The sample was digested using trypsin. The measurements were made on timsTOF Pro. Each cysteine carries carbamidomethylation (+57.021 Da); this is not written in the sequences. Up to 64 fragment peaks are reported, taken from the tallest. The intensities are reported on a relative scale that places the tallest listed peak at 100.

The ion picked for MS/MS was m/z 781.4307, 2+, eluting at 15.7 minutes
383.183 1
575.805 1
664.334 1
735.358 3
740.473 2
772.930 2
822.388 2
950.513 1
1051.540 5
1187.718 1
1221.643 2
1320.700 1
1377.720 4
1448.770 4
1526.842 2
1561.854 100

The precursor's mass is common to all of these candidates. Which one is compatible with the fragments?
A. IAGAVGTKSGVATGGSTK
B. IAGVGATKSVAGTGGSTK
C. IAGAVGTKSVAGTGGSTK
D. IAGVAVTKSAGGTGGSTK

IAGVAVTKSAGGTGGSTK (D). In terms of matched b and y ions, the counts are 4 for A, 4 for B, 4 for C and 10 for D.

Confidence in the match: 0.99
Fragment matches: y13^2+ (575.805); y8 (664.334); y9 (735.358); b8 (740.473); prec-17^2+ (772.930); y10 (822.388); y12 (1051.540); y14 (1221.643); y15 (1320.700); y16 (1377.720); y17 (1448.770); prec (1561.854)